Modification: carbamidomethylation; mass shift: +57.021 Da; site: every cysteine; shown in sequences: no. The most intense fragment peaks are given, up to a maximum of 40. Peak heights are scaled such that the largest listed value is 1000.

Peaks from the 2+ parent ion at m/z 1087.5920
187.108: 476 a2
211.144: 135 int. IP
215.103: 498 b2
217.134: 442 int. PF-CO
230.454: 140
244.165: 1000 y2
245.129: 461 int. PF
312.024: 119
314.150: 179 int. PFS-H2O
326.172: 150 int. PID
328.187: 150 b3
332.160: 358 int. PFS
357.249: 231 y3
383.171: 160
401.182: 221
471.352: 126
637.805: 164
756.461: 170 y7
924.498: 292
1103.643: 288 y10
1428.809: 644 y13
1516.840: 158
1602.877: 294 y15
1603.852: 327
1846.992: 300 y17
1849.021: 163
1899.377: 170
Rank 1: DVIPFSSPIDSLFSNVVLPK
How sure: fairly confident
Alternative assignments: -
Mods: none
Calculated monoisotopic mass: 2173.1671 Da
Share of listed intensity explained: 74%
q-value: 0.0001
Protein match: Uncharacterized protein (EHI_159770, C4LX55)
Residues: 216-235
Taxon: Entamoeba histolytica
Stretches of unproven order: D1-V2, P4-F5, P8-D10, S11-F13, S14-V17, P19-K20

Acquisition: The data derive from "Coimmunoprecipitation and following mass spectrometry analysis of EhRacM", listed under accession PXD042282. The material is from Entamoeba histolytica HM-1:IMSS. The study asks which proteins bind the Rho small GTPase EhRacM, a negative regulator of macropinocytosis in Entamoeba histolytica. HA-tagged EhRacM and an empty HA vector (mock) were expressed in trophozoites, crosslinked, and immunoprecipitated with anti-HA. Three independent co-IP pairs were analysed by shotgun proteomics. Sample conditions: strain: HM-1:IMSS; material: trophozoites; genotype: HA-EhRacM overexpression; treatment: DSP crosslinking; medium: BIS medium; extract: anti-HA co-immunoprecipitation eluate. Protein digestion was performed with trypsin. Mass spectrometer: Orbitrap Fusion Lumos.